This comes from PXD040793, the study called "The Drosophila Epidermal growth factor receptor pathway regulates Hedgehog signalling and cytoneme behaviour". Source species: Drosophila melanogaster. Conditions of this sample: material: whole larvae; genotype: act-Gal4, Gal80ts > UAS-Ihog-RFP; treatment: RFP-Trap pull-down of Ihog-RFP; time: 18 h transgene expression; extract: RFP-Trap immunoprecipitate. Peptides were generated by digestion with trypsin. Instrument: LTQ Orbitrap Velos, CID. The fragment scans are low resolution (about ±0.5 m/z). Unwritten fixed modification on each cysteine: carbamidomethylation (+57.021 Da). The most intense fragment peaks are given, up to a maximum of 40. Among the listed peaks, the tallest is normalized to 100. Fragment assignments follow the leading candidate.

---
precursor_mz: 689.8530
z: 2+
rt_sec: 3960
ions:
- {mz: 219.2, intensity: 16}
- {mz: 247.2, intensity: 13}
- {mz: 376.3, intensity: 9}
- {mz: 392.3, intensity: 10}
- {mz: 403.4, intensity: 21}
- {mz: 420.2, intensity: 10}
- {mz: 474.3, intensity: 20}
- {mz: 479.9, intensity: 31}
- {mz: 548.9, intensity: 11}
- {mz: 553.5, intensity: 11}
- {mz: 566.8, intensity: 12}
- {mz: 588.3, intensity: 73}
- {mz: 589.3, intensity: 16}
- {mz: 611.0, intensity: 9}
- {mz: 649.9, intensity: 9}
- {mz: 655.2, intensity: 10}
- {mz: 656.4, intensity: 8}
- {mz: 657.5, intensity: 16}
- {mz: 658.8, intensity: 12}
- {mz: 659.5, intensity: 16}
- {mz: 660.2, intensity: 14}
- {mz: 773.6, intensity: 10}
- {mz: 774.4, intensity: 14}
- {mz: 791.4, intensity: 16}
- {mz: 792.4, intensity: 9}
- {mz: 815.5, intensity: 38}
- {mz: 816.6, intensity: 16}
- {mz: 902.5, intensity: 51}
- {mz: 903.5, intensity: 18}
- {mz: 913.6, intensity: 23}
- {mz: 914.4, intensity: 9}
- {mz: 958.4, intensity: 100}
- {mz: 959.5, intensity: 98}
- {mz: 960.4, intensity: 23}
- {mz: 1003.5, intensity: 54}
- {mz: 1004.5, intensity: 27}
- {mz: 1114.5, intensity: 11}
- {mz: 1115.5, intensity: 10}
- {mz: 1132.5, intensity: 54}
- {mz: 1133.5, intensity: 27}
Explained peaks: y4+ (474.3) | y5+ (588.3) | y7+ (815.5) | y8+ (902.5) | y9+ (1003.5) | y10+ (1132.5) | y10++ (566.8) | b2+ (247.2) | b3+ (376.3) | b7+ (791.4) | b7-NH3+ (774.4) | b9-H2O+ (958.4) | a2+ (219.2) | y5+ 13C (589.3) | b7+ 13C (792.4) | y7+ 13C (816.6) | y8+ 13C (903.5) | y9+ 13C (1004.5) | y10+ 13C (1133.5)
Top hit: FVETSQVNALDR, probability 99%
Elemental formula: C59H95N17O21
Monoisotopic mass: 1377.6888 Da
Precursor mass error: +1.9 ppm
Bond coverage: 6 of 11
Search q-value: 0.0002